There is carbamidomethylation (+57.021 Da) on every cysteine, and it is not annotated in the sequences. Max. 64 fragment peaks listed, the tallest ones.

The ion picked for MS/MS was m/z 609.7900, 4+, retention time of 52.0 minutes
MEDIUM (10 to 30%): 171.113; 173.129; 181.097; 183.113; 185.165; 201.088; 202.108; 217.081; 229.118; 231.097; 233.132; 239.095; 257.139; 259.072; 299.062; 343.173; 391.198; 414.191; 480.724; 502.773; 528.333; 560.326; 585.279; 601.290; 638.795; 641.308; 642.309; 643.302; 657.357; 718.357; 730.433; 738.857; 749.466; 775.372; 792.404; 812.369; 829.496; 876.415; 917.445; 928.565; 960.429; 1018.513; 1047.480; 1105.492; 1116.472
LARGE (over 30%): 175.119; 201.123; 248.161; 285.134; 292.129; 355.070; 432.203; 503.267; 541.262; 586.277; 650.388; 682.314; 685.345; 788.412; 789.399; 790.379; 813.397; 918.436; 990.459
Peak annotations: y2 (248.161), a2 (257.139), b2 (285.134), b6++ (343.173), b3-H2O (414.191), b3 (432.203), b8++ (480.724), int(PEKAD) (541.262), b5 (586.277), y11++ (638.795), int(PEKADT) (642.309), y12++ (682.314), b6 (685.345), y13++ (738.857), y7 (788.412), y14++ (812.369), b7 (813.397), y15++ (876.415), y8 (917.445), b8 (960.429), y9 (1018.513)
Leading candidate: HFFPGVQM[Oxidation]LSEETEPEKADTK, 0.99
PTMs: oxidation on M8; Calculated monoisotopic mass: 2435.1315 Da; Precursor mass error: -0.2 ppm; Bond coverage: 12 of 20; Source protein: inositol-phosphate phosphatase (Esi_0006_0139, D8LQJ2); Observed mass: 2435.131 Da

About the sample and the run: Sampled organism(s): Ectocarpus siliculosus. Recorded for this sample: strain: Ec32; material: histones from isolated nuclei; extract: acid-extracted histones, SDS-PAGE gel band, protease digest. Digest: trypsin. Instrument = Q Exactive HF-X; fragmentation = HCD.